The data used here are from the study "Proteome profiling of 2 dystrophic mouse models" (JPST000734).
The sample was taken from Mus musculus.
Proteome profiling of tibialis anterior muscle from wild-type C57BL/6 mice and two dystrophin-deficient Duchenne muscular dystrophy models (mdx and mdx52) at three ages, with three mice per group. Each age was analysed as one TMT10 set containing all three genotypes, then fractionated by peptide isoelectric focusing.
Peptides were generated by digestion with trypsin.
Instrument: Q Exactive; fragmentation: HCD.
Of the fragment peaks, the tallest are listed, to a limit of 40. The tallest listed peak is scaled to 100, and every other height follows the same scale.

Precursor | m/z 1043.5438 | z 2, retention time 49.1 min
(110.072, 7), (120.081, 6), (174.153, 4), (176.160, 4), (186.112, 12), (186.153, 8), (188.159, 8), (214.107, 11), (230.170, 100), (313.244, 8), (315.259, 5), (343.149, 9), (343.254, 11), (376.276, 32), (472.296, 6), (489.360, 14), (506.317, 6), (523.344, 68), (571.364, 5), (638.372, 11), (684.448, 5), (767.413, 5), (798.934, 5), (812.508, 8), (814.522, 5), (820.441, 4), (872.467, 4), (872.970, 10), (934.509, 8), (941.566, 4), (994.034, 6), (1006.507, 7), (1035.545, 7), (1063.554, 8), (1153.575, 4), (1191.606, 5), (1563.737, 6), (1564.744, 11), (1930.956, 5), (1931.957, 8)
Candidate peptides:
  [TMT6plex]-IEFSK[Succinyl]EQQEDFK[TMT6plex]	90%
Mods: a TMT 6/10/11-plex tag on the N-terminus, succinylation on K5 and a TMT 6/10/11-plex tag on K12; Calculated mass: 2085.0672 Da; Intensity explained: 64%; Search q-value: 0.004; Protein: Myosin light chain 1/3, skeletal muscle isoform (Myl1, P05977); Residues: 39-50; Stretches of unproven order: F3-K5
Peaks accounted for:
ion	m/z
intact tag	230.170
y2+	523.344
y1+	376.276
b1+	343.254
b10+ iso1	1564.744
y3+	638.372
b6+	1063.554
b5+	934.509
y6-NH3+	1006.507
b10+	1563.737
y2-NH3+	506.317
Imm-F	120.081
b2+	472.296
y4+	767.413
b7+	1191.606
a1+	315.259